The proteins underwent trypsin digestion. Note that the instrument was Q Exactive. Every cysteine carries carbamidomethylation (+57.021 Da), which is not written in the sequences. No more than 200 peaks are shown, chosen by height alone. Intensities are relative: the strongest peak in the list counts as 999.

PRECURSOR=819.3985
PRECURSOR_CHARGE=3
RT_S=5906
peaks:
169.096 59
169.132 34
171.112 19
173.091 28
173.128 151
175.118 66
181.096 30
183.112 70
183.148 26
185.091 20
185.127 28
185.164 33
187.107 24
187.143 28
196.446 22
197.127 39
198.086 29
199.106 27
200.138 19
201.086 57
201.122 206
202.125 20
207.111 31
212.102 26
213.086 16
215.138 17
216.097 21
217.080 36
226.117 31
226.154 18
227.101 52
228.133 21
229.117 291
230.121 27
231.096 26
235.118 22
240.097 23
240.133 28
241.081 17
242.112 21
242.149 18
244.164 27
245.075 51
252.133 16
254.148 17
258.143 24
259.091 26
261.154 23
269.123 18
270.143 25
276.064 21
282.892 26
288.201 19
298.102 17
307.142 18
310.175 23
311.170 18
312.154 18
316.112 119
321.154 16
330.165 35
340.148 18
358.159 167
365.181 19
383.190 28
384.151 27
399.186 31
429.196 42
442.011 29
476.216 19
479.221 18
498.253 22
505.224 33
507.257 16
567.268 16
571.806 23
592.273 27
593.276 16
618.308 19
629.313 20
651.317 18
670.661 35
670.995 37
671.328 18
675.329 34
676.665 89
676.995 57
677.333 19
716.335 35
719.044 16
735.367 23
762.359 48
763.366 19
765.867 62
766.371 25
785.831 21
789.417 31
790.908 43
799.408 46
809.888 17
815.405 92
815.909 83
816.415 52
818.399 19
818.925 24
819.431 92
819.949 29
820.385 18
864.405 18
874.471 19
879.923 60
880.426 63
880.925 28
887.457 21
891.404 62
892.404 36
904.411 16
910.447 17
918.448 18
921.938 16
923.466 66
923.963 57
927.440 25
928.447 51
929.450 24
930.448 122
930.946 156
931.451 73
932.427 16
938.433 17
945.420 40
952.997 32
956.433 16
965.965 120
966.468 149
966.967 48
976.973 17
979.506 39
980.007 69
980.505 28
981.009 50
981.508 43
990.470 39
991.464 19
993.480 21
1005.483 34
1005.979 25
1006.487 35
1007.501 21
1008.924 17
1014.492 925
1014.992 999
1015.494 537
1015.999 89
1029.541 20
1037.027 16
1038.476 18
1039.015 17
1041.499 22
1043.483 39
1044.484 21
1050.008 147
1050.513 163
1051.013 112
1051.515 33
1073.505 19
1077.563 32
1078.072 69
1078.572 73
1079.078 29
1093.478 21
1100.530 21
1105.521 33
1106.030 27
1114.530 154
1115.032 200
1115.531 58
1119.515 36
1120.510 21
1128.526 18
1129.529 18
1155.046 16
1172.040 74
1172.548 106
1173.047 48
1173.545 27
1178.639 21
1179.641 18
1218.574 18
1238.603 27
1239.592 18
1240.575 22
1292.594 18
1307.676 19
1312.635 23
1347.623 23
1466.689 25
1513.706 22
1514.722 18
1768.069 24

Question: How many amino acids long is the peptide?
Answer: 21 residues.

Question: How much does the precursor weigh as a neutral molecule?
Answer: 2455.174 Da, from (m/z − 1.00728) × 3.

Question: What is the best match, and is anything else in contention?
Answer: LDEAPATEVVMTRDEGLQYYR - 99%

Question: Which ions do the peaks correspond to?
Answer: 175.118 y1, 799.408 y6, 928.447 y7, 1043.483 y8, 716.335 y11^2, 765.867 y12^2, 815.405 y13^2, 879.923 y14^2, 930.448 y15^2, 965.965 y16^2, 1014.492 y17^2, 1050.008 y18^2, 1114.530 y19^2, 1172.040 y20^2, 229.117 b2, 358.159 b3, 429.196 b4, 321.154 y2-NH3, 1513.706 y12-NH3, 921.938 y15-NH3^2, 1005.483 y17-H2O^2, 1041.499 y18-NH3^2, 1105.521 y19-H2O^2, 340.148 b3-H2O, 201.122 a2, 330.165 a3, 169.096 internal AP, 171.112 internal GL, 173.091 internal AT, 201.086 internal EA, 213.086 internal TE-H2O, 217.080 internal DE-CO, 231.096 internal TE, 240.133 internal APA, 242.149 internal LQ, 245.075 internal DE, 252.133 internal PAT-H2O, 270.143 internal PAT, 298.102 internal DEA-H2O, 316.112 internal DEA, 399.186 internal PATE, 498.253 internal PATEV, 202.125 a2 iso1, 230.121 b2 iso1, 766.371 y12^2 iso1, 815.909 y13^2 iso1, 816.415 y13^2 iso2, 880.426 y14^2 iso1, 880.925 y14^2 iso2, 929.450 y7 iso1, 930.946 y15^2 iso1, 931.451 y15^2 iso2, 966.468 y16^2 iso1, 966.967 y16^2 iso2, 1005.979 y17-H2O^2 iso1, 1006.487 y17-H2O^2 iso2, 1014.992 y17^2 iso1, 1015.494 y17^2 iso2, 1015.999 y17^2 iso3, 1044.484 y8 iso1, 1050.513 y18^2 iso1, 1051.013 y18^2 iso2, 1051.515 y18^2 iso3, 1106.030 y19-H2O^2 iso1, 1115.032 y19^2 iso1, 1115.531 y19^2 iso2, 1172.548 y20^2 iso1, 1173.047 y20^2 iso2, 1173.545 y20^2 iso3